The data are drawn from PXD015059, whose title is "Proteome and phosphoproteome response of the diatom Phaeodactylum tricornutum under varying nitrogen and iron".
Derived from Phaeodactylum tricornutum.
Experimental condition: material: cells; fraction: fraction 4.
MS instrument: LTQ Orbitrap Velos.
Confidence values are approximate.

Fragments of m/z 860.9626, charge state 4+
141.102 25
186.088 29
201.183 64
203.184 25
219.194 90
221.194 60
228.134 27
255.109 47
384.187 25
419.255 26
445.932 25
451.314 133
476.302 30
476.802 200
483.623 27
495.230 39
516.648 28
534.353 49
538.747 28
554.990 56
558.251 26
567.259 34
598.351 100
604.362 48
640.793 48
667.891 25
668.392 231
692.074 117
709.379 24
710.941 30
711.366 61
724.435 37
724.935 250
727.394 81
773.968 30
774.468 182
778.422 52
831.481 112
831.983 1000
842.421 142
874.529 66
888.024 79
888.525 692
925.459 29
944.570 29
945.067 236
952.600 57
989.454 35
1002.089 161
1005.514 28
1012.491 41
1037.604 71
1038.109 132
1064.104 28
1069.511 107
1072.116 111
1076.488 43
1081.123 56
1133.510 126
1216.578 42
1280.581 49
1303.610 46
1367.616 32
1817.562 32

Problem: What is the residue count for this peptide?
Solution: The peptide is 23 residues long.

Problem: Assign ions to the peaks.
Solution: 451.314 -> y1 +K[+304.2054] | 598.351 -> y2 +M[+15.9949] | 727.394 -> y3 +E | 842.421 -> y4 +D | 989.454 -> y5 +M[+15.9949] | 495.230 -> y5(2+) | 1076.488 -> y6 +S | 538.747 -> y6(2+) | 1133.510 -> y7 +G | 567.259 -> y7(2+) | 1280.581 -> y8 +F | 640.793 -> y8(2+) | 1367.616 -> y9 +S | 419.255 -> b1 +[+304.2054]-N | 952.600 -> b3 +TK[+304.2054] | 476.802 -> b3(2+) | 604.362 -> b6(2+) +PSA | 668.392 -> b7(2+) +Q | 724.935 -> b8(2+) +L | 774.468 -> b9(2+) +V | 831.983 -> b10(2+) +D | 888.525 -> b11(2+) +L | 945.067 -> b12(2+) +I | 1002.089 -> b13(2+) +N | 1037.604 -> b14(2+) +A | 1081.123 -> b15(2+) +S | 534.353 -> y2-CH4SO | 709.379 -> y3-H2O | 778.422 -> y4-CH4SO | 925.459 -> y5-CH4SO | 1012.491 -> y6-CH4SO | 1069.511 -> y7-CH4SO | 558.251 -> y7-H2O(2+) | 1216.578 -> y8-CH4SO | 1303.610 -> y9-CH4SO | 1072.116 -> b15-H2O(2+) | 186.088 -> internal-NA | 228.134 -> internal-IN | 384.187 -> internal-PSAQ | 1038.109 -> b14(2+) M+1

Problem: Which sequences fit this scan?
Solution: [+304.2054]-NTK[+304.2054]PSAQLVDLINASFGSM[+15.9949]DEM[+15.9949]K[+304.2054]
How sure: 0.99

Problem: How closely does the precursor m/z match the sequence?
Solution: The error is +3.4 ppm, given a calculated m/z of 860.9597.